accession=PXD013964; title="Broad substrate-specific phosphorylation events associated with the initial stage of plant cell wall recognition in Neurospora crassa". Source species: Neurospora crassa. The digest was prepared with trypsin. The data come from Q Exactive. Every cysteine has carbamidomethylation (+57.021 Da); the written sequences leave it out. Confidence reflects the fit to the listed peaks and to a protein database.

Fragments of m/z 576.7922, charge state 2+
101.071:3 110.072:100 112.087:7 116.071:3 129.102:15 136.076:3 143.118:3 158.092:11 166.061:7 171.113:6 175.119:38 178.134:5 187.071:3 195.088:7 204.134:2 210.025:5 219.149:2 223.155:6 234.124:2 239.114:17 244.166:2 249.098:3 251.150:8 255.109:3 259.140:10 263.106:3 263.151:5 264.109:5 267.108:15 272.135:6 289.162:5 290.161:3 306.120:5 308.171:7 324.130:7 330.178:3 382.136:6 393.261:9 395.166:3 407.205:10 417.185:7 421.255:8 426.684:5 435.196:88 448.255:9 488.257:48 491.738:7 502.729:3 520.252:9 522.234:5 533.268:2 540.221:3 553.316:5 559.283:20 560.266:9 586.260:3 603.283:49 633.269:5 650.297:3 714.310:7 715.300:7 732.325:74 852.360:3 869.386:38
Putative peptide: LGIHEDAQNR - near certain
Formula: C47H77N17O17 | Precursor mass error: +1.3 ppm | Share of listed intensity explained: 77% | Bonds covered: 8 of 9 | Species: Neurospora crassa | Observed mass: 1151.570 Da | Residues whose order the peaks leave open: A7-Q8
Fragment annotation: {"175.119": "y(1)", "289.162": "y(2)", "488.257": "y(4)", "603.283": "y(5)", "732.325": "y(6)", "869.386": "y(7)", "435.196": "y(7)^2", "491.738": "y(8)^2", "520.252": "y(9)^2", "171.113": "b(2)", "421.255": "b(4)", "158.092": "y(1)-NH3", "272.135": "y(2)-NH3", "586.260": "y(5)-NH3", "714.310": "y(6)-H2O", "715.300": "y(6)-NH3", "852.360": "y(7)-NH3", "426.684": "y(7)-NH3^2", "143.118": "a(2)", "393.261": "a(4)", "187.071": "internal-DA", "223.155": "internal-IH-CO", "239.114": "internal-HE-CO", "249.098": "internal-HE-H2O", "251.150": "internal-IH", "267.108": "internal-HE", "308.171": "internal-GIH", "382.136": "internal-HED", "101.071": "immonium Q", "110.072": "immonium H", "112.087": "immonium R-NH3"}